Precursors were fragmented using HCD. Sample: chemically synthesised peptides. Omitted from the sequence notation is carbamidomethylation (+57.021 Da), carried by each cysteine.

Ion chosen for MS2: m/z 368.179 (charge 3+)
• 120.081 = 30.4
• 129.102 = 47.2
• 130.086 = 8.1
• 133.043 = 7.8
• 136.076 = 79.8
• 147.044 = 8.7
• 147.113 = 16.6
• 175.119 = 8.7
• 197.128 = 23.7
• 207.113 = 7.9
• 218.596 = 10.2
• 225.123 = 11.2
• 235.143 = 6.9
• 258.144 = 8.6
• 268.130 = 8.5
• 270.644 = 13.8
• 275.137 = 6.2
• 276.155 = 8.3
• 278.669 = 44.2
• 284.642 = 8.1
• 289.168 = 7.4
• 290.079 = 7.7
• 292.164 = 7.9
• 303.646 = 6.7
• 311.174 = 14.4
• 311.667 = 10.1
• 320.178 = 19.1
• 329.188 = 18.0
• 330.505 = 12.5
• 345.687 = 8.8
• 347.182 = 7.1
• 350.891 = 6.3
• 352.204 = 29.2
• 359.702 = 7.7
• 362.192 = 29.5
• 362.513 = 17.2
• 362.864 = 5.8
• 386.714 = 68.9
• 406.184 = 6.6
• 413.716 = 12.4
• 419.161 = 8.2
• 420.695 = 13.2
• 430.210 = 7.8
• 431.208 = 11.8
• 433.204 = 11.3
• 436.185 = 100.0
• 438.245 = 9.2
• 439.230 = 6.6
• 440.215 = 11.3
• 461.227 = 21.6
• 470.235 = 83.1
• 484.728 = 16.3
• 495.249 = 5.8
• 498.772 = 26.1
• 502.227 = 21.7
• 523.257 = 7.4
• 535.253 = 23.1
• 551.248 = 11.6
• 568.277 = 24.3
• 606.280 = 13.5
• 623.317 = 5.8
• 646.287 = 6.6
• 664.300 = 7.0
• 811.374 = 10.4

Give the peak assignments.
y1 +K 147.11; y2 +E 276.16; y3 +C 436.19; y3(2+) 218.60; y4 +V 535.25; y4(2+) 268.13; y5 +E 664.30; y6 +F 811.37; y6(2+) 406.18; y7(2+) +K 470.24; b2 +YK 292.16; b3 +F 439.23; b4 +E 568.28; b4(2+) 284.64; y1-18 129.10; y1-17 130.09; y2-18 258.14; y3-17 419.16; y5-18 646.29; y7-18(2+) 461.23; b2-17 275.14; b4-17 551.25; internal CE 290.08; F immonium 120.08; C(cam) immonium 133.04; Y immonium 136.08

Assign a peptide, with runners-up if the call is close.
YKFEVCEK
Chance of being right: 99%

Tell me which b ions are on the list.
b2, b3 and b4.

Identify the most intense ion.
At m/z 436.185: y3, corresponding to the last 3 residues (CEK), charge 1+.

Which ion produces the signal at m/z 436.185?
At m/z 436.185 the ion is y3, which denotes the last 3 residues (CEK), charge 1+.